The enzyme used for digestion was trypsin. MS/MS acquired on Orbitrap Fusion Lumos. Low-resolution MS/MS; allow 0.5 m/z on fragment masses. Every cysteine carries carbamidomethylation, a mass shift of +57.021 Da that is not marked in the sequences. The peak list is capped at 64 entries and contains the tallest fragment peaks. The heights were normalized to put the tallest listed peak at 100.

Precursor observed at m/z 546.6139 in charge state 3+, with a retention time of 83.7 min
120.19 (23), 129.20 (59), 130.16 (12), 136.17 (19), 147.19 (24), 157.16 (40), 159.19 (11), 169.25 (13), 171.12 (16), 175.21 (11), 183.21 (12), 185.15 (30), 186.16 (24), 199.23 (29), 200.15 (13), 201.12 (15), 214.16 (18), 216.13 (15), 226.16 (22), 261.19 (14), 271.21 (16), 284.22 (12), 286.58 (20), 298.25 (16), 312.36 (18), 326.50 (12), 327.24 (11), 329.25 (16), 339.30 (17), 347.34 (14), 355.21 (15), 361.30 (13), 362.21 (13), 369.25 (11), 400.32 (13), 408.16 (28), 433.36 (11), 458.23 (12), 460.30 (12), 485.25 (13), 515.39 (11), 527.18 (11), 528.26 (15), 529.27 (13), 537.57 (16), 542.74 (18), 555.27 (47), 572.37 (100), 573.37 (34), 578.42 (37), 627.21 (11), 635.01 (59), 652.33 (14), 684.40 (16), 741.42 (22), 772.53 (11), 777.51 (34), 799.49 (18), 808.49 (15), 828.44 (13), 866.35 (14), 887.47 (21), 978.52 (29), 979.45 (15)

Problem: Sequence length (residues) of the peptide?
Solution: Its length is 14 residues.

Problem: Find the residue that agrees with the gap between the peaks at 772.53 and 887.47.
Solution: The spacing comes out at 114.94. That corresponds to aspartate (D), residue mass 115.03.

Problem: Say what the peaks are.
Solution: imm F at 120.19, y1-H2O at 129.20, y1 at 147.19, y2-H2O at 216.13, b2 at 261.19, y3-H2O at 329.25, y3 at 347.34, b3 at 408.16, b4 at 555.27, y5 at 572.37, y5 isotope at 573.37, b5 at 652.33, y7 at 772.53, b7 at 866.35, y8 at 887.47

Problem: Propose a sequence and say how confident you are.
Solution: M[+15.9949]LM[+15.9949]FPVDSLPQLSK, 99%

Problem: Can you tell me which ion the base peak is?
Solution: m/z 572.37 corresponds to y5, i.e. the last 5 residues (PQLSK), charge 1+.

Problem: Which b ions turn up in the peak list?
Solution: b2, b3, b4, b5 and b7.